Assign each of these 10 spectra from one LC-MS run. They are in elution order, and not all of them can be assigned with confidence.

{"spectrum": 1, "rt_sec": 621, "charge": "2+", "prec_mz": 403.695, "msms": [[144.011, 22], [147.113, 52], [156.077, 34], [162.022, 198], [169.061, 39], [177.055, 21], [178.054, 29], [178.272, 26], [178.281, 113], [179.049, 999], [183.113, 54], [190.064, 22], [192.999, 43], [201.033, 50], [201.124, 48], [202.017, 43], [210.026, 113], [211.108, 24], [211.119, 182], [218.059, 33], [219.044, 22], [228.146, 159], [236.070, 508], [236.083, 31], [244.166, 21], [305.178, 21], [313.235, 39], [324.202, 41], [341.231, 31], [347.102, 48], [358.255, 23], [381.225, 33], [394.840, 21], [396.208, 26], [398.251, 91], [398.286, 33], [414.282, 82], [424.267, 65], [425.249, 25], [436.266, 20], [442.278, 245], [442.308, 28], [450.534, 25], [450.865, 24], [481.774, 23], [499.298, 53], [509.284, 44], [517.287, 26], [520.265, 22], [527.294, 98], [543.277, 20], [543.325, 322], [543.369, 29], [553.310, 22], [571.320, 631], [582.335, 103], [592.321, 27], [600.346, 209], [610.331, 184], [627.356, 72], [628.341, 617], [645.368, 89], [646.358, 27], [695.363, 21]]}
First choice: ARLTEGC(cam)
Posterior probability: 98%
Not ruled out: none close
Peak labels: y1 +C(cam) (179.049) | y2 +G (236.070) | b2 +AR (228.146) | b3 +L (341.231) | b4 +T (442.278) | b5 +E (571.320) | b6 +G (628.341) | y2-H2O (218.059) | y3-H2O (347.102) | b2-NH3 (211.119) | b3-NH3 (324.202) | b4-H2O (424.267) | b4-NH3 (425.249) | b5-H2O (553.310) | b6-H2O (610.331) | a3 (313.235) | a4 (414.282) | a5 (543.325) | a6 (600.346)

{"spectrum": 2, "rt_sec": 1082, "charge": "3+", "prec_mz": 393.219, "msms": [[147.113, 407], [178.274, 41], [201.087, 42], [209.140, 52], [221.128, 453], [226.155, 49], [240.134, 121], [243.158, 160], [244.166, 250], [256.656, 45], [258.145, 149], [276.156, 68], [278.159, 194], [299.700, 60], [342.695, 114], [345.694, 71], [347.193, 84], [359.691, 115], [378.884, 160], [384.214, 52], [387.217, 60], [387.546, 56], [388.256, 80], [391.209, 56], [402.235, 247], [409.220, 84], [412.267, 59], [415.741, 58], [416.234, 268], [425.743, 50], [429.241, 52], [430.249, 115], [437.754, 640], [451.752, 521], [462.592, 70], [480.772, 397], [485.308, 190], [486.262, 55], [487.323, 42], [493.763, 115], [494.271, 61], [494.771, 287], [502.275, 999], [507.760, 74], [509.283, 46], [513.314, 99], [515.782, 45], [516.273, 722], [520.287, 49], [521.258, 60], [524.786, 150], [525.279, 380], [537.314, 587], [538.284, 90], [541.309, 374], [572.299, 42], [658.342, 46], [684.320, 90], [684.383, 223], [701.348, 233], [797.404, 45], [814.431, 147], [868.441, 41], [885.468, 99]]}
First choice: (carb)-QRARYLAEK
Posterior probability: 75%
Not ruled out: none close
Peak labels: y1 +K (147.113) | y2 +E (276.156) | y3 +A (347.193) | y7^2 (425.743) | b4^2 (278.159) | b5^2 +Y (359.691) | b6^2 +L (416.234) | b7^2 +A (451.752) | b8^2 +E (516.273) | y2-H2O (258.145) | b4-NH3 (538.284) | b5-NH3 (701.348) | b6-NH3 (814.431) | b7-NH3 (885.468) | b8-NH3^2 (507.760) | precursor-H2O^3 (387.217) | precursor-NH3^3 (387.546) | int ARY (391.209)

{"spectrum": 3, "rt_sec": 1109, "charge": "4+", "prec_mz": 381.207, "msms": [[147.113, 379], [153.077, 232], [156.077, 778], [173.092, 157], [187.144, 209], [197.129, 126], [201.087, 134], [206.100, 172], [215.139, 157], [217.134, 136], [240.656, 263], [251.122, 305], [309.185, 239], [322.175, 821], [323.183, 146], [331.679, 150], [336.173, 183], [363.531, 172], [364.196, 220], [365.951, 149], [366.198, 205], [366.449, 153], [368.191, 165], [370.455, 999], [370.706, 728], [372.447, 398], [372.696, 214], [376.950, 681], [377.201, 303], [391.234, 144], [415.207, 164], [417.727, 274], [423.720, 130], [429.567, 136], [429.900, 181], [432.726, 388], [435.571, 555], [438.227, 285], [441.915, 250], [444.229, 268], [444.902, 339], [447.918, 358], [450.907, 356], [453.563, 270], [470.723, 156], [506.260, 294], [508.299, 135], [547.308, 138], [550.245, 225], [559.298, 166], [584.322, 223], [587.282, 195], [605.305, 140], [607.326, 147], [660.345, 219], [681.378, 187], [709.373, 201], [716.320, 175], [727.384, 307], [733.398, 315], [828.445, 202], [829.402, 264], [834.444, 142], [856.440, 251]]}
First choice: (carb)-HIRTHTGERPFK
Posterior probability: 30%
Not ruled out: none close
Peak labels: y1 +K (147.113) | y3 +PF (391.234) | y6 +GER (733.398) | y7 +T (834.444) | y7^2 (417.727) | y11^3 (447.918) | b7^2 (423.720) | b5-NH3^2 (336.173) | b7-NH3 (829.402) | b7-NH3^2 (415.207) | a1 (153.077) | precursor-NH3^4 (376.950) | precursor-NH3^4 M+1 (377.201)

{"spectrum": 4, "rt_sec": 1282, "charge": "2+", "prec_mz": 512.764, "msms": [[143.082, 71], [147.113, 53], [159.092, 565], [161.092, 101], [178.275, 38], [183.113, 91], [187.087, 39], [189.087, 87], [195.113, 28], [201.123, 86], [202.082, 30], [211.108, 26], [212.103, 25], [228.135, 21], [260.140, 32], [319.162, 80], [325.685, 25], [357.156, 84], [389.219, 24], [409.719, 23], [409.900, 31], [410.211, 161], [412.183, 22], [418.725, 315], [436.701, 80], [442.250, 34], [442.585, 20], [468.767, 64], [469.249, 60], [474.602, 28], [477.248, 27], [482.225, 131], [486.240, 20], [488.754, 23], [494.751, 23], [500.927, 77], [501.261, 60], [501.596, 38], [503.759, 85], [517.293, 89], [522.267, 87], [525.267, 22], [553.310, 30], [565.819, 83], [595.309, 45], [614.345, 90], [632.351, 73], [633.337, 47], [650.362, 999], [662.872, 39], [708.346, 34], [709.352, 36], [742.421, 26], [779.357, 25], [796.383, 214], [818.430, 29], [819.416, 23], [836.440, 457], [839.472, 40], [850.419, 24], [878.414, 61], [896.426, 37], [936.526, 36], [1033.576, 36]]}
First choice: STWPRYSK
Posterior probability: 99%
Not ruled out: none close
Peak labels: y1 +K (147.113) | y4 +RYS (553.310) | y5 +P (650.362) | y5^2 (325.685) | y6 +W (836.440) | y6^2 (418.725) | y7^2 +T (469.249) | b2 +ST (189.087) | b7 (878.414) | y5-H2O (632.351) | y5-NH3 (633.337) | y6-H2O (818.430) | y6-NH3 (819.416) | y6-H2O^2 (409.719) | y6-NH3^2 (410.211) | b3-H2O (357.156) | a2 (161.092) | a7 (850.419) | precursor-H2O^2 (503.759) | imm(W) (159.092)

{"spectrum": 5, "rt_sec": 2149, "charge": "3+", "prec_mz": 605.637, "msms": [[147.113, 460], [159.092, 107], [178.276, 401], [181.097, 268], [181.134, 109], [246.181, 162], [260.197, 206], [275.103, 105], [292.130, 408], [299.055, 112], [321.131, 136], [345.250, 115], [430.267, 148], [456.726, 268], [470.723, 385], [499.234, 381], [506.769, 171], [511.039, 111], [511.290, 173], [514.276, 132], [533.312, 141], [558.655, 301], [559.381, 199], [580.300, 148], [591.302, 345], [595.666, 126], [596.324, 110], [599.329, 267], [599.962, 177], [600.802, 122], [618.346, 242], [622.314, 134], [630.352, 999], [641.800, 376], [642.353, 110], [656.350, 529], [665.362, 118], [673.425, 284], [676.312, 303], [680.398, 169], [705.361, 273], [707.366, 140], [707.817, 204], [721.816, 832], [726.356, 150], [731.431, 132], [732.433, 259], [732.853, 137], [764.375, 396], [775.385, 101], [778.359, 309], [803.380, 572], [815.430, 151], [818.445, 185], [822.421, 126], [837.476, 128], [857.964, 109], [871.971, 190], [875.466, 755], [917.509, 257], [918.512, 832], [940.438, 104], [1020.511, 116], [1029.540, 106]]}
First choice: (carb)-GAAQREFHGLGDC(cam)IIK
Posterior probability: 80%
Not ruled out: none close
Peak labels: y1 +K (147.113) | y2 +I (260.197) | y4 +C(cam)I (533.312) | y6 +GD (705.361) | y7 +L (818.445) | y8 +G (875.466) | y9^2 +H (506.769) | y10^2 +F (580.300) | y14^2 (822.421) | b7 (803.380) | b8 +H (940.438) | b8^2 (470.723) | b9^2 +G (499.234) | b12^2 +LGD (641.800) | b13^2 +C(cam) (721.816) | b14^2 +I (778.359) | a7 (775.385) | precursor-NH3^3 (599.962)

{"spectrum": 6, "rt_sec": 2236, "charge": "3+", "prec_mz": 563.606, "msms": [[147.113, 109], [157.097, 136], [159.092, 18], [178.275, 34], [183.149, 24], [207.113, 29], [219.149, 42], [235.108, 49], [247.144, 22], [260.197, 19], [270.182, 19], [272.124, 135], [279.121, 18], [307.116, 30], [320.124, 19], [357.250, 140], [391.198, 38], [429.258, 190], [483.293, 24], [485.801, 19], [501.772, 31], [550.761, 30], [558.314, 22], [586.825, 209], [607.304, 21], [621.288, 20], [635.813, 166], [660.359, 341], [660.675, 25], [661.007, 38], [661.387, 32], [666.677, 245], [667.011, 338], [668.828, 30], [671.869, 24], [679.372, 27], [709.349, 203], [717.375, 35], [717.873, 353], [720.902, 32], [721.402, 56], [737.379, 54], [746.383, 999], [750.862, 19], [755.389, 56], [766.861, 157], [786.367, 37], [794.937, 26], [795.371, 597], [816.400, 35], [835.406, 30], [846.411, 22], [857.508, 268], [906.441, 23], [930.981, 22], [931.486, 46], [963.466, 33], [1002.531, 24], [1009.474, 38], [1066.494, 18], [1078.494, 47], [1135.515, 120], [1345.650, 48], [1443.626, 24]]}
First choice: VGDFGLAREYGS(ph)PLK
Posterior probability: 95%
Not ruled out: none close
Peak labels: y1 +K (147.113) | y2 +L (260.197) | y3 +P (357.250) | y9^2 (550.761) | y10^2 +L (607.304) | y11^2 +G (635.813) | y12^2 +F (709.349) | y13^2 +D (766.861) | y14^2 +G (795.371) | b2 +VG (157.097) | b3 +D (272.124) | y5-H3PO4 (483.293) | y9-H3PO4 (1002.531) | y9-H3PO4^2 (501.772) | y10-H3PO4^2 (558.314) | y11-H3PO4^2 (586.825) | y12-H3PO4^2 (660.359) | y13-H3PO4^2 (717.873) | y14-H3PO4^2 (746.383) | y14-H2O^2 (786.367) | int GDF (320.124)

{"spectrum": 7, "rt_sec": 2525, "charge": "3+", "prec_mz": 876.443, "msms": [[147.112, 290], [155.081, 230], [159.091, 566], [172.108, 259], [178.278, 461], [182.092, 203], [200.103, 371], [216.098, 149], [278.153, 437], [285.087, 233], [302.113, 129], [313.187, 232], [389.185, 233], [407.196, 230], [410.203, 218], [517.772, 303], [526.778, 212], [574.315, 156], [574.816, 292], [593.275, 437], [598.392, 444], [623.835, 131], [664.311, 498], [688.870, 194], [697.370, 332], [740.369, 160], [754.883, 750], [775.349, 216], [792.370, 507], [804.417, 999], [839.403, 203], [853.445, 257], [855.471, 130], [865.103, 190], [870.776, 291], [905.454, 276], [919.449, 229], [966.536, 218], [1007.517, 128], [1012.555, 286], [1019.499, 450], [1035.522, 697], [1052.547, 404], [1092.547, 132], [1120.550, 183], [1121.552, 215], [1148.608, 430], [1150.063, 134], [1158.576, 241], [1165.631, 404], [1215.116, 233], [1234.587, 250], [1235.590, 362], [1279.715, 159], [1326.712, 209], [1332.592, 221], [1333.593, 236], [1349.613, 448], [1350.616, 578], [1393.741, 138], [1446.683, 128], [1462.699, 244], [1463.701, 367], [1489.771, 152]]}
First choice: QAIDQGRSPVIIDNTNIQAWEMK
Posterior probability: 99%
Not ruled out: none close
Peak labels: y1 +K (147.112) | y2 +M (278.153) | y3 +E (407.196) | y4 +W (593.275) | y5 +A (664.311) | y6 +Q (792.370) | y7 +I (905.454) | y8 +N (1019.499) | y9 +T (1120.550) | y10 +N (1234.587) | y11 +D (1349.613) | y12 +I (1462.699) | b2 +QA (200.103) | b3 +I (313.187) | b10 (1052.547) | b10^2 (526.778) | b11 +I (1165.631) | b13 +ID (1393.741) | b13^2 (697.370) | y3-H2O (389.185) | y6-NH3 (775.349) | y11-NH3 (1332.592) | b2-H2O (182.092) | b4-H2O (410.203) | b8-NH3 (839.403) | b10-NH3 (1035.522) | b10-H2O^2 (517.772) | b11-NH3 (1148.608) | b11-H2O^2 (574.315) | b14-H2O (1489.771) | a2 (172.108) | precursor-NH3^3 (870.776) | int NT (216.098) | imm(W) (159.091) | y9 M+1 (1121.552) | y10 M+1 (1235.590) | y11-NH3 M+1 (1333.593) | y11 M+1 (1350.616) | y12 M+1 (1463.701)

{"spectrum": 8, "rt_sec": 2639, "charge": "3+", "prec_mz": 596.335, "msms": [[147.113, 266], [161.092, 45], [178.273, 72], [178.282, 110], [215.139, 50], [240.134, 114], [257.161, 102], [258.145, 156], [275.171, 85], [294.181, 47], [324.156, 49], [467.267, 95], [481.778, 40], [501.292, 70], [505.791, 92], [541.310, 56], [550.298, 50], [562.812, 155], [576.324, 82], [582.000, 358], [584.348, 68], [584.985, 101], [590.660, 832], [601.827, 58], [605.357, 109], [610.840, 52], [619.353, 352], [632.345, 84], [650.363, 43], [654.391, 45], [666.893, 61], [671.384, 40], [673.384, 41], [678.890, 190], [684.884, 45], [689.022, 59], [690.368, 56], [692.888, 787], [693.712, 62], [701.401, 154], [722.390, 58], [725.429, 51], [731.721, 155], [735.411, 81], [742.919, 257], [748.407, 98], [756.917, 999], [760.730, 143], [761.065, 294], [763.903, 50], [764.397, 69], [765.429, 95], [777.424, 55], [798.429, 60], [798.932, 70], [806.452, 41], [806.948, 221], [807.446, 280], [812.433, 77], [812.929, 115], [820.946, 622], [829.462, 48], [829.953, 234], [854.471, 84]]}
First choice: (carb)-LERVLAERNLFQQK
Posterior probability: 70%
Not ruled out: none close
Peak labels: y1 +K (147.113) | y2 +Q (275.171) | y4 +FQ (550.298) | y6 +NL (777.424) | y7^2 +R (467.267) | y11^2 (673.384) | y12^3 +R (501.292) | b4 (541.310) | b5 +L (654.391) | b6 +A (725.429) | b7 +E (854.471) | b8^2 +R (505.791) | b9^2 +N (562.812) | b10^2 +L (619.353) | b11^2 +F (692.888) | b12^2 +Q (756.917) | b13^2 +Q (820.946) | y2-H2O (257.161) | y12-NH3^2 (742.919) | y13-H2O^2 (806.948) | y13-NH3^2 (807.446) | b10-NH3^2 (610.840) | b12-NH3^2 (748.407) | b13-NH3^2 (812.433) | a2 (258.145) | precursor-NH3^3 (590.660) | b13-NH3^2 M+1 (812.929)

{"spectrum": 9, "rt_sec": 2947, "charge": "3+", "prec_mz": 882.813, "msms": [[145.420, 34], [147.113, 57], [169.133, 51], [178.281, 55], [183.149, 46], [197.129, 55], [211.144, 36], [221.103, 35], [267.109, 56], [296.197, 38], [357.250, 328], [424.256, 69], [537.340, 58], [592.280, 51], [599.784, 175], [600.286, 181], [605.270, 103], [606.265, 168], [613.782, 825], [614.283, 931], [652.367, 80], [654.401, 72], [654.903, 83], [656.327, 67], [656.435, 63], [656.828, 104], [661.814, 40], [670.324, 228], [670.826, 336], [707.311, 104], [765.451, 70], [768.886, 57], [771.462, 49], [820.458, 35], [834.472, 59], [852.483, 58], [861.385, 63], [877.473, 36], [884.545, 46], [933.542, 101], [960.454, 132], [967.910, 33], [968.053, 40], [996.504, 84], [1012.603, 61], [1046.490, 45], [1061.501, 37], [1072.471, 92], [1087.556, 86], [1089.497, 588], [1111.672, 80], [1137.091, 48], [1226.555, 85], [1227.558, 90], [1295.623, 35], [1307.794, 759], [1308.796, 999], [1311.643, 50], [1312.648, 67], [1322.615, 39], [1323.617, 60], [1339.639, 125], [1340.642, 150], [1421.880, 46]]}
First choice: (carb)-RYQDTPGVEHIPVVQIDLSVPLK
Posterior probability: 70%
Not ruled out: none close
Peak labels: y1 +K (147.113) | y3 +PL (357.250) | y6 +LSV (656.435) | y7 +D (771.462) | y8 +I (884.545) | y9 +Q (1012.603) | y10 +V (1111.672) | y12 +PV (1307.794) | y12^2 (654.401) | b4 (606.265) | b5 +T (707.311) | b7 +PG (861.385) | b8 +V (960.454) | b9 +E (1089.497) | b10 +H (1226.555) | b10^2 (613.782) | b11 +I (1339.639) | b11^2 (670.324) | b9-NH3 (1072.471) | b10-NH3^2 (605.270) | b11-NH3 (1322.615) | b11-NH3^2 (661.814) | b19-NH3^2 (1087.556) | b20-NH3^2 (1137.091) | a9 (1061.501) | a11 (1311.643) | int PV-CO (169.133) | int IP-CO (183.149) | int PV (197.129) | int IP (211.144) | int EH (267.109) | int PVV (296.197) | int PVVQ (424.256) | int PVVQI (537.340) | int PVVQID (652.367) | b10^2 M+1 (614.283) | y12^2 M+1 (654.903) | b11^2 M+1 (670.826) | b10 M+1 (1227.558) | y12 M+1 (1308.796) | a11 M+1 (1312.648) | b11-NH3 M+1 (1323.617) | b11 M+1 (1340.642)

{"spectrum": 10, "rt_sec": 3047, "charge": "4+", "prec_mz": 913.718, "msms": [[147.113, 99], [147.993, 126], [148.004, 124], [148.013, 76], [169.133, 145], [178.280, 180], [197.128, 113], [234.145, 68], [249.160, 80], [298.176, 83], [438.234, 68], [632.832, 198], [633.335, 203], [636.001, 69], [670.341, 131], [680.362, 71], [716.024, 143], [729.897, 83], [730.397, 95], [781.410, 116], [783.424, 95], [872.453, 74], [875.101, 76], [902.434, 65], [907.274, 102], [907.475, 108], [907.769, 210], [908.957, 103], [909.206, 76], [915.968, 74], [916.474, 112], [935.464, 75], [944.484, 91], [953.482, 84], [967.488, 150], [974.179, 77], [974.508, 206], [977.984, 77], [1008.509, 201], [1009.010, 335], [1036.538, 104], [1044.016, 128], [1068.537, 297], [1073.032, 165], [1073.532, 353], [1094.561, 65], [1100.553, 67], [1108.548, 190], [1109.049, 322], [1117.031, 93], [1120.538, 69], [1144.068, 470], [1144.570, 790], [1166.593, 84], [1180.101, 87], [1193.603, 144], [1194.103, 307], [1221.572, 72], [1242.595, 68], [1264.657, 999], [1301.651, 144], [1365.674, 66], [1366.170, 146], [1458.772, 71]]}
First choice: YLGQLHYLQSRVPMGSGQEAAVPVTWTEIFSGK via the M+2 peak
Posterior probability: 90%
Not ruled out: none close
Peak labels: y1 +K (147.113) | y4 +FSG (438.234) | y6 +EI (680.362) | y7 +T (781.410) | y8 +W (967.488) | y9 +T (1068.537) | y11 +PV (1264.657) | y11^2 (632.832) | b12^2 (729.897) | b15^2 +PMG (872.453) | b16^2 +S (915.968) | b17^2 +G (944.484) | b18^2 +Q (1008.509) | b19^2 +E (1073.032) | b20^2 +A (1108.548) | b21^2 +A (1144.068) | b22^2 +V (1193.603) | a2 (249.160) | precursor-NH3^4 (908.957) | int PVT (298.176) | y11^2 M+1 (633.335) | b12^2 M+1 (730.397) | precursor-NH3^4 M+1 (909.206) | b16^2 M+1 (916.474) | b18^2 M+1 (1009.010) | b19^2 M+1 (1073.532) | b20^2 M+1 (1109.049) | b21^2 M+1 (1144.570) | b22^2 M+1 (1194.103)

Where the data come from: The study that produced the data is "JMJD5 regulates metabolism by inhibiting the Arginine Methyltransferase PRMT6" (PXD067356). Species listed for the study: Homo sapiens and Mus musculus. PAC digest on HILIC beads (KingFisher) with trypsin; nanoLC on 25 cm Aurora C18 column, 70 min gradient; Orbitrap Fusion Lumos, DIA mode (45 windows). The protease here was trypsin. MS instrument: Orbitrap Fusion Lumos | fragmentation: HCD.